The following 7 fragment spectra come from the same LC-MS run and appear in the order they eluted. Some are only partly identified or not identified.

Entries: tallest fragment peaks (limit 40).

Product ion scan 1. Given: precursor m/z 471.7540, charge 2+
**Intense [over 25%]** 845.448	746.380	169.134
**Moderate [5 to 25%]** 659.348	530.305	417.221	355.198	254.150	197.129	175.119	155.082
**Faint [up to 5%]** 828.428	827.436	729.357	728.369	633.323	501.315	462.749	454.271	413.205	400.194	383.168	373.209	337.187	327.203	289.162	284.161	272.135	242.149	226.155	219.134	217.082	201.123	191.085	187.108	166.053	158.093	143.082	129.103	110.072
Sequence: PVSEIQNR - 0.99
Chemical formula: C39H67N13O14
Peaks accounted for: {"158.09": "y(1)-17", "169.13": "a(2)", "175.12": "y(1)", "187.11": "int(VS)", "197.13": "b(2)", "217.08": "int(SE)", "242.15": "int(IQ)", "272.14": "y(2)-17", "284.16": "b(3)", "289.16": "y(2)", "400.19": "y(3)-17", "413.21": "b(4)", "417.22": "y(3)", "462.75": "prec-18^2", "530.31": "y(4)", "659.35": "y(5)", "728.37": "y(6)-18", "729.36": "y(6)-17", "746.38": "y(6)", "827.44": "y(7)-18", "828.43": "y(7)-17", "845.45": "y(7)"}

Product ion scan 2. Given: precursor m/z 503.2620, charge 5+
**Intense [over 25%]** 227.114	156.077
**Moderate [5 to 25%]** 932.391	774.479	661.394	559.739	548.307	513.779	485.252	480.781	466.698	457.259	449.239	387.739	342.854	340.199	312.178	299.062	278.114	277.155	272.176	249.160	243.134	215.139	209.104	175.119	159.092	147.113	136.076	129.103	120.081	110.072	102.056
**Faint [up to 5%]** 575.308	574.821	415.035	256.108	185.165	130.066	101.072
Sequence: LEEVQK[Carbamidomethyl]HNNSQSTWIIVHHR - 0.20; LEEVQKH[Carbamidomethyl]NNSQSTWIIVHHR - 0.10
Positional isomers that this scan does not fully resolve.
Peaks accounted for (first sequence): {"101.07": "Q immonium", "102.06": "E immonium", "110.07": "H immonium", "159.09": "W immonium", "175.12": "y(1)", "215.14": "a(2)", "243.13": "b(2)", "312.18": "y(2)", "387.74": "y(6)^2", "449.24": "y(3)", "480.78": "y(7)^2", "548.31": "y(4)", "574.82": "y(9)^2", "661.39": "y(5)", "774.48": "y(6)"}

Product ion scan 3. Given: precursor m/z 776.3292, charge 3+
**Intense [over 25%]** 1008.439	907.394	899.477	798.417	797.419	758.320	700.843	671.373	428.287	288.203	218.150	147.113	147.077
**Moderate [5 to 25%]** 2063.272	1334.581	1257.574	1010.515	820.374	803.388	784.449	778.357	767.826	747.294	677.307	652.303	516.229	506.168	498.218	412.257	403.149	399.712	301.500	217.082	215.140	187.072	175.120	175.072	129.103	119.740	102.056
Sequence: SSDDTTDAQM[Oxidation]DDQDLNEPIAK with an M+2 precursor - 0.85
Chemical formula: C91H145N25O44S
Peaks accounted for: {"102.06": "E immonium", "129.10": "y(1)-18", "147.08": "a(2)", "147.11": "y(1)", "175.07": "b(2)", "218.15": "y(2)", "428.29": "y(4)", "506.17": "b(5)", "671.37": "y(6)", "784.45": "y(7)", "899.48": "y(8)", "1010.52": "y(9)-17"}

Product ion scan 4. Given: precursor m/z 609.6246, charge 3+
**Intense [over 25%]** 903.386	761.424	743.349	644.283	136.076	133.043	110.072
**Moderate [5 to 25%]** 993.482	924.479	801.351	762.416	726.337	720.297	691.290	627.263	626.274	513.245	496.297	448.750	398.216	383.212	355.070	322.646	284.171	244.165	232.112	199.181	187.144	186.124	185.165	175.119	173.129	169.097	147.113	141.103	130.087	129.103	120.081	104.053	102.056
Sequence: LLK[Carbamidomethyl]EYGYC[Carbamidomethyl]VMDNHK - 0.35; [Carbamidomethyl]-LLKEYGYC[Carbamidomethyl]VMDNHK - 0.30
Positional isomers that this scan does not fully resolve.
Peaks accounted for (first sequence): {"102.06": "E immonium", "104.05": "M immonium", "110.07": "H immonium", "129.10": "y(1)-18", "130.09": "y(1)-17", "133.04": "C(cam) immonium", "136.08": "Y immonium", "147.11": "y(1)", "199.18": "a(2)", "284.17": "y(2)", "322.65": "y(5)^2", "398.22": "y(3)", "513.25": "y(4)", "626.27": "y(5)-18", "627.26": "y(5)-17", "644.28": "y(5)", "726.34": "y(6)-17", "743.35": "y(6)", "761.42": "b(6)", "903.39": "y(7)", "924.48": "b(7)"}

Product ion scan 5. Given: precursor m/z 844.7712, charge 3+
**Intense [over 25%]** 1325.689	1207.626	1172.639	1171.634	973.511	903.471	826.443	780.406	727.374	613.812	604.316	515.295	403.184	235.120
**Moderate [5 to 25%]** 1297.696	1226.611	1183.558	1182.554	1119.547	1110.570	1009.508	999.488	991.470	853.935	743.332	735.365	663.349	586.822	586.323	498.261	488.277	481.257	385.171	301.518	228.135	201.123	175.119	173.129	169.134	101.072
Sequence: PQLYRPEDVQVPHFVPDTPAAR - 0.90
Chemical formula: C115H174N32O33
Peaks accounted for: {"101.07": "Q immonium", "175.12": "y(1)", "228.14": "int(VQ)", "235.12": "int(PH)", "385.17": "int(DTPA)", "481.26": "int(VPHF)", "498.26": "y(5)-17", "515.30": "y(5)", "604.32": "y(11)^2", "613.81": "b(10)^2", "663.35": "b(11)^2", "727.37": "y(7)", "780.41": "b(13)^2", "826.44": "y(8)", "853.94": "b(14)^2", "903.47": "b(15)^2", "973.51": "y(9)", "999.49": "b(8)", "1009.51": "b(17)^2", "1110.57": "y(10)", "1207.63": "y(11)", "1226.61": "b(10)", "1297.70": "a(11)", "1325.69": "b(11)"}

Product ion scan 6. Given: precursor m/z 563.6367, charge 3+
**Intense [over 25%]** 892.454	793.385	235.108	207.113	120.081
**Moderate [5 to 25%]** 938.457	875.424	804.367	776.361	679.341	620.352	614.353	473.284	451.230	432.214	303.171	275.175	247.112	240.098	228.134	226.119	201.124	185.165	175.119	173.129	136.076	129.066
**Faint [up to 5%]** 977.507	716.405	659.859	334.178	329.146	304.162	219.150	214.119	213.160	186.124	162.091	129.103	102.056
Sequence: EQIGK[Carbamidomethyl]VDEIFGQLR - 0.35
Peaks accounted for: {"102.06": "a(1)", "120.08": "F immonium", "175.12": "y(1)", "240.10": "b(2)-18", "473.28": "y(4)", "620.35": "y(5)", "659.86": "y(11)^2", "716.41": "y(12)^2", "938.46": "b(8)-18", "977.51": "y(8)"}

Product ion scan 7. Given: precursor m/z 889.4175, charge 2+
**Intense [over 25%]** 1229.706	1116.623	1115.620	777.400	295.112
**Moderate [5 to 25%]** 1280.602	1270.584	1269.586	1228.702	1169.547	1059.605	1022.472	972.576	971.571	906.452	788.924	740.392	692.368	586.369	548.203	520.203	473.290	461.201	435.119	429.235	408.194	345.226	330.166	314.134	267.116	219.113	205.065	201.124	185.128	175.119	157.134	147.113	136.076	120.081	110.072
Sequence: YMLVTFDEPPYC[Carbamidomethyl]IK with an M+2 precursor - 0.75
Peaks accounted for: {"120.08": "F immonium", "136.08": "Y immonium", "147.11": "y(1)", "267.12": "a(2)", "295.11": "b(2)", "408.19": "b(3)", "777.40": "y(6)", "906.45": "y(7)", "1269.59": "y(10)", "1270.58": "y(10) isotope"}

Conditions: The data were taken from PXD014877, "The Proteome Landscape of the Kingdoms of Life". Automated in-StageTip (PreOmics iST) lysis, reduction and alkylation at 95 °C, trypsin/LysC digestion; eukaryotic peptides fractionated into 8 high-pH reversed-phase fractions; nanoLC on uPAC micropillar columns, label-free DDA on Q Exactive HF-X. Sample details: organism: Gallus gallus; fraction: high-pH fraction 7. Protease for the digest: trypsin. Tandem mass spectra were obtained by HCD.